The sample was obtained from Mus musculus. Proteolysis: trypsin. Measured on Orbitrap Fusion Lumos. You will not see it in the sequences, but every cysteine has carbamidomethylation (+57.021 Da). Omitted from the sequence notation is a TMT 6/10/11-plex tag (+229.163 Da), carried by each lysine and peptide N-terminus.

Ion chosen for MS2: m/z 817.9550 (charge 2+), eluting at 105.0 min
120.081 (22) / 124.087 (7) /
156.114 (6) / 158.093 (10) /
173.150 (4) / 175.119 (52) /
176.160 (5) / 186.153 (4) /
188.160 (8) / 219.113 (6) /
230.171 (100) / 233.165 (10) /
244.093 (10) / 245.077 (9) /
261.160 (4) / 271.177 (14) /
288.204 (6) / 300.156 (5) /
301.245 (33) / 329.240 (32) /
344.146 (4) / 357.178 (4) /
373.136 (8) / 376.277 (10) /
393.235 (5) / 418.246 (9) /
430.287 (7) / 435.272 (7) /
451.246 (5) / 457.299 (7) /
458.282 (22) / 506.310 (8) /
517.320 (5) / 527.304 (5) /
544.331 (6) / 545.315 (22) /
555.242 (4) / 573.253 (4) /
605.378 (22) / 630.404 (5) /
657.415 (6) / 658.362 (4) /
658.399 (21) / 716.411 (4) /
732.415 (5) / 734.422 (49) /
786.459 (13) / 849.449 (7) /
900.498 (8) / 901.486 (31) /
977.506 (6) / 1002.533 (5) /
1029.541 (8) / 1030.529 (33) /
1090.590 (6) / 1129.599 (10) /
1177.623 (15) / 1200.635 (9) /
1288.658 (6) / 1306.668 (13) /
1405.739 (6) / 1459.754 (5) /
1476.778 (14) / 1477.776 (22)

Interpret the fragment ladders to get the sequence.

A precursor at m/z 817.9550 with charge 2+ means a neutral mass of 1633.895 Da.

y ladder from the C-terminus, baseline water + proton = 19.018:
y1 175.119: +156.101 = R
y2 288.204: +113.085 = L/I
y3 435.272: +147.068 = F
y4 506.310: +71.038 = A
y5 605.378: +99.068 = V
y6 734.422: +129.044 = E
y7 849.449: +115.027 = D
y8 977.506: +128.057 = Q
y9 1090.590: +113.084 = L/I
y10 1177.623: +87.033 = S
y11 1306.668: +129.045 = possibly E
Last y -> MH+ (whole peptide): 328.23 = V with the terminal +229.16

b series from the N-terminal end, starting value H+ (1.007):
b1 329.240: +328.233 = V with the terminal +229.16
b2 458.282: +129.042 = possibly E
b3 545.315: +87.033 = S
b4 658.399: +113.084 = L/I
b5 786.459: +128.060 = Q
b6 901.486: +115.027 = D
b7 1030.529: +129.043 = E
b8 1129.599: +99.070 = V
b9 1200.635: +71.036 = A
Interval from the last b ion to the full peptide (MH+ less H2O): 416.26 = an unassigned stretch

So far the sequence reads V[129.042]SLQDEVAFLR, with masses in place of the unread parts. Leu and Ile weigh the same, so both are written L.

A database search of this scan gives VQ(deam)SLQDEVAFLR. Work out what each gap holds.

129.042 = Q(deam) (calculated 129.043)
Peptide mass: 1633.888 Da (calculated).

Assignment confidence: 99%
Explained peaks: 230.171 whole tag, 175.119 y1, 734.422 y6, 301.245 a1, 1030.529 b7, 329.240 b1, 901.486 b6, 458.282 b2, 120.081 imm. F, 605.378 y5, 545.315 b3, 658.399 b4, 1177.623 y10, 271.177 y2-NH3, 786.459 b5, 1306.668 y11, 244.093 int(QD), 233.165 int(FL-CO), 158.093 y1-NH3, 1129.599 b8, 245.077 int(DE), 1200.635 b9, 418.246 y3-NH3, 506.310 y4, 373.136 int(QDE), 430.287 a2, 435.272 y3, 849.449 y7, 977.506 y8, 288.204 y2, 1288.658 y11-H2O, 219.113 int(AF), 1090.590 y9, 1002.533 a7, 630.404 a4, 300.156 int(EVA), 527.304 b3-H2O, 517.320 a3, 261.160 int(FL), 344.146 int(DEV), 357.178 int(LQD), 716.411 y6-H2O